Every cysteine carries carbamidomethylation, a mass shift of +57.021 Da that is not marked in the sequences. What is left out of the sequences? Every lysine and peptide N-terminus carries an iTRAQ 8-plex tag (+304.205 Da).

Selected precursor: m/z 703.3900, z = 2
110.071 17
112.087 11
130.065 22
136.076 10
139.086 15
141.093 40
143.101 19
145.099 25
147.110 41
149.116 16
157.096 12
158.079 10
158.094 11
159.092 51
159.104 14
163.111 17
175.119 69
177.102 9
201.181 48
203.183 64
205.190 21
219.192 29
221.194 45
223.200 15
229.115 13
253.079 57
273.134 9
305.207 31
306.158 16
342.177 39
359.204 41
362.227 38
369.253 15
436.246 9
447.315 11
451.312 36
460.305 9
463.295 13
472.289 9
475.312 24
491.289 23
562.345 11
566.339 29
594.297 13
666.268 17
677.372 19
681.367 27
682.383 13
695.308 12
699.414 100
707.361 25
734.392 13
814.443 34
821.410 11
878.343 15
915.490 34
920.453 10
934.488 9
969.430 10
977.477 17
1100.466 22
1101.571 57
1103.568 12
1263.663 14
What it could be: {"WTN(+0.98)NLLPSR": 0.99}
PTMs: deamidation on N3; Theoretical neutral mass: 1404.7668 Da; Matched intensity: 32%; Protein: Ribosomal protein S24 (C7M84_020799, A0A423SB40); Location: 89-97; Observed mass: 1404.765 Da
Peak assignments:
- y1+, 175.119
- y3+, 359.204
- y4+, 472.289
- y6+, 699.414
- y7+, 814.443
- y8+, 915.490
- b1+, 491.289
- b3+, 707.361
- b4+, 821.410
- b5+, 934.488
- y1-NH3+, 158.094
- y3-NH3+, 342.177
- y6-NH3+, 682.383
- a1+, 463.295
- R-NH3 immonium, 112.087
- W immonium, 159.092

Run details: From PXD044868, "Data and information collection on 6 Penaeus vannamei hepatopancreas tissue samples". Sample species: Penaeus vannamei. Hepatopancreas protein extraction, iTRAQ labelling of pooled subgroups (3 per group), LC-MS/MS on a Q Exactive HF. Recorded for this sample: material: hepatopancreas; treatment: white spot syndrome virus infection; time: 12 h post infection. Cleaved with trypsin. MS instrument: Q Exactive HF.